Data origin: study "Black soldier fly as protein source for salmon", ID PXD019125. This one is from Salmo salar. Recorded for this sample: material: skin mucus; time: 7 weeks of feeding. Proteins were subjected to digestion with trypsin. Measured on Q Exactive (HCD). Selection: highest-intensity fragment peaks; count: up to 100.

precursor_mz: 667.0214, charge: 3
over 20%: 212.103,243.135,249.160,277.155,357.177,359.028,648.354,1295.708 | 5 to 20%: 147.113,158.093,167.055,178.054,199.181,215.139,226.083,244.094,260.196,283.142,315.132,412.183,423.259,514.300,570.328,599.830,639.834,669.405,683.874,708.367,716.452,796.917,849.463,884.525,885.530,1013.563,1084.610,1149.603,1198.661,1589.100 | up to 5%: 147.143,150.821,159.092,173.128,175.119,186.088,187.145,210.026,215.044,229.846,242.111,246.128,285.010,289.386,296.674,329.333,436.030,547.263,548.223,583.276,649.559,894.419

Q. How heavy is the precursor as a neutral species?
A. The m/z less the proton mass (1.00728), all multiplied by 3, is 1998.042 Da.

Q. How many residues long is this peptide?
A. 17 residues.

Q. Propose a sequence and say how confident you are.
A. YLIENAPNAESKVFYLK - high

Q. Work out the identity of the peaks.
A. {"147.113": "y1", "158.093": "int. NA-CO", "186.088": "int. NA", "212.103": "int. PN", "215.139": "int. IE-CO", "226.083": "int. EN-H2O", "243.135": "int. IE", "244.094": "int. EN", "249.160": "a2", "260.196": "y2", "277.155": "b2", "283.142": "int. NAP", "315.132": "int. ENA", "357.177": "int. IEN", "412.183": "int. ENAP", "423.259": "y3", "570.328": "y4", "599.830": "y10++", "639.834": "y11-NH3++", "648.354": "y11++", "669.405": "y5", "683.874": "y12++", "796.917": "y14-NH3++", "884.525": "y7", "885.530": "y7 13C", "1013.563": "y8", "1084.610": "y9", "1198.661": "y10", "1295.708": "y11"}

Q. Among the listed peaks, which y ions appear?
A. y1, y2, y3, y4, y5, y7, y8, y9, y10, y11 and y12.

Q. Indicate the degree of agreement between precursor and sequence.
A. With a calculated m/z of 667.0227, the error comes to -1.9 ppm.

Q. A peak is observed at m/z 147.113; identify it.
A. Assignment for m/z 147.113: y1, i.e. the last residue (K), charge 1+.

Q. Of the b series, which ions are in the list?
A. b2.